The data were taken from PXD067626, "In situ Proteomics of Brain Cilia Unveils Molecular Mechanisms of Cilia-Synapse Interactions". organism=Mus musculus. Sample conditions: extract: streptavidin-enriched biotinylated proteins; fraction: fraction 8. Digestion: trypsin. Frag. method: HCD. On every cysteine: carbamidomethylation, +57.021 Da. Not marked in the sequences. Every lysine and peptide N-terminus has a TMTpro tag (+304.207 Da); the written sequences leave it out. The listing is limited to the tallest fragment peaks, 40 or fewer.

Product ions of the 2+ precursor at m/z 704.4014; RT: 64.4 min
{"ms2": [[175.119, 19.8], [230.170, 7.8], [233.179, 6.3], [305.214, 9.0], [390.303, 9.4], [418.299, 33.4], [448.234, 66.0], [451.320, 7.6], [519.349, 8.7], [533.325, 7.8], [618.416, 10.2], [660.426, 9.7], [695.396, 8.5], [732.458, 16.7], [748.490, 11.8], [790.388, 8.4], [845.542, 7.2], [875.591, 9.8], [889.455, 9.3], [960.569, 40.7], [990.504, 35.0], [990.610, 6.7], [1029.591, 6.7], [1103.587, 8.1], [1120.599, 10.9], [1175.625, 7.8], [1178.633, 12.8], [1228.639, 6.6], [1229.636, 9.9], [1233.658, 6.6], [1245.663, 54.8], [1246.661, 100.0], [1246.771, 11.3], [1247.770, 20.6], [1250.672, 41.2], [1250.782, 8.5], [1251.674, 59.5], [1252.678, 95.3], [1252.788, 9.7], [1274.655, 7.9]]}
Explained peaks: y1 +R at 175.119 | y3 +CI at 448.234 | y6 +NLD at 790.388 | y7 +V at 889.455 | y8 +T at 990.504 | b1 +L at 418.299 | b2 +T at 519.349 | b3 +V at 618.416 | b4 +N at 732.458 | b5 +L at 845.542 | b6 +D at 960.569 | b7 +C at 1120.599 | a1 at 390.303 | parent-18^2 at 695.396 | cleaved tag at 305.214
First choice: LTVNLDCIR - weak, 50%; LTVNLDCLR - weak, 50%